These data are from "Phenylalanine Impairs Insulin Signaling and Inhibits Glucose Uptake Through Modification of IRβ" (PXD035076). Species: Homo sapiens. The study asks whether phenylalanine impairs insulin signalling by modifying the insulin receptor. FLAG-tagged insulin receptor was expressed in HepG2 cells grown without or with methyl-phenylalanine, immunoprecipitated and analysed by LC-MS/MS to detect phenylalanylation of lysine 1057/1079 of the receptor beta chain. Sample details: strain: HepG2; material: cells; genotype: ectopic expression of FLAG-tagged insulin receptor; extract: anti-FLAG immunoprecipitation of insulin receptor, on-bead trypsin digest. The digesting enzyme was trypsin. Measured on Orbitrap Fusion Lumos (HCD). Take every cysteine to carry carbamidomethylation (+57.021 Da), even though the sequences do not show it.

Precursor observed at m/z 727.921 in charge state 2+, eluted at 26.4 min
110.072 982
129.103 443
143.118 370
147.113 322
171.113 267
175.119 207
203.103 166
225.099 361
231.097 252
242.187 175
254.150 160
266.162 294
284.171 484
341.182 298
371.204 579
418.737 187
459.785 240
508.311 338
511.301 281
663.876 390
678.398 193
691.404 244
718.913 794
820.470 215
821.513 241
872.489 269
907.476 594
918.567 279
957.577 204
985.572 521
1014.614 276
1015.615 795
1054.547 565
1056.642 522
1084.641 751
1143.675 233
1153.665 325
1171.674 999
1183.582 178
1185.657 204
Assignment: RLESIATTLVSHK - secure
PTMs: none; Molecular formula: C63H111N19O20; Theoretical neutral mass: 1453.8253 Da; Intensity explained: 56%; Bonds covered: 6 of 12; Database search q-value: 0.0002; Source protein: Rabankyrin-5 (ANKFY1, Q9P2R3); Residues: 267-279; Species: Homo sapiens; Measured neutral mass: 1453.827 Da
Fragment matches:
110.072 982 Imm-H
129.103 443 y1-18
143.118 370 ?
147.113 322 y1
171.113 267 ?
175.119 207 ?
203.103 166 internal-TT
225.099 361 internal-SH
231.097 252 ?
242.187 175 ?
254.150 160 ?
266.162 294 y2-18
284.171 484 y2
341.182 298 ?
371.204 579 y3
418.737 187 ?
459.785 240 ?
508.311 338 ?
511.301 281 ?
663.876 390 ?
678.398 193 ?
691.404 244 ?
718.913 794 prec-18(2+)
820.470 215 ?
821.513 241 ?
872.489 269 b8
907.476 594 ?
918.567 279 ?
957.577 204 a9
985.572 521 b9
1014.614 276 ?
1015.615 795 ?
1054.547 565 ?
1056.642 522 a10
1084.641 751 b10
1143.675 233 a11
1153.665 325 b11-18
1171.674 999 b11
1183.582 178 ?
1185.657 204 y11